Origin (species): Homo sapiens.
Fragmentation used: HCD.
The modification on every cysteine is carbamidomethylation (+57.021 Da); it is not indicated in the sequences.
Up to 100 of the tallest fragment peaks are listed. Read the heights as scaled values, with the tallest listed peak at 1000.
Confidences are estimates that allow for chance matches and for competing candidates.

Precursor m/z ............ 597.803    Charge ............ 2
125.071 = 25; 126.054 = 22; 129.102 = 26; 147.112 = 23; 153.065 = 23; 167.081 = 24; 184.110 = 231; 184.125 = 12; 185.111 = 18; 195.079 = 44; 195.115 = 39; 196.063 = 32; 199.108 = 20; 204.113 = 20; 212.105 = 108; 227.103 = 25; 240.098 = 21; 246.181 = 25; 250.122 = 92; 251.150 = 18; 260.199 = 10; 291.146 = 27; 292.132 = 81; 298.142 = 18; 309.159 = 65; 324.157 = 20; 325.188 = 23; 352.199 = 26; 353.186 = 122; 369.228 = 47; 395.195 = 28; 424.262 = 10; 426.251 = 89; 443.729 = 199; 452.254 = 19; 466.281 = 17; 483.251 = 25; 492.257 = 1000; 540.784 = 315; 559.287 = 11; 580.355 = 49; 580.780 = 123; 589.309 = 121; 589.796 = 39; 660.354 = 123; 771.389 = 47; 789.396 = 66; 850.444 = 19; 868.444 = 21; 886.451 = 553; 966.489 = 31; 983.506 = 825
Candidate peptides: {"NPPPEAYGPPR": "firm, 99%"}
Modifications: none
Molecular formula: C54H79N15O16
Share of listed intensity explained: 80%
Cleavages seen: 7 of 10
Protein match: Lysyl oxidase homolog 1 (LOXL1, Q08397)
Location: 315-325
Residues whose order the peaks leave open: A6-Y7, P9-R11
Peak labels: a2 184.110, b2-17 195.079, internal PP 195.115, b2 212.105, b3-18 291.146, b3-17 292.132, internal PEA 298.142, b3 309.159, internal PPE 324.157, y3-17 352.199, y3 369.228, internal PPEA 395.195, y4 426.251, y8^2+ 443.729, y9-18^2+ 483.251, y9^2+ 492.257, y10^2+ 540.784, y6 660.354, y7-18 771.389, y7 789.396, y8-18 868.444, y8 886.451, y9 983.506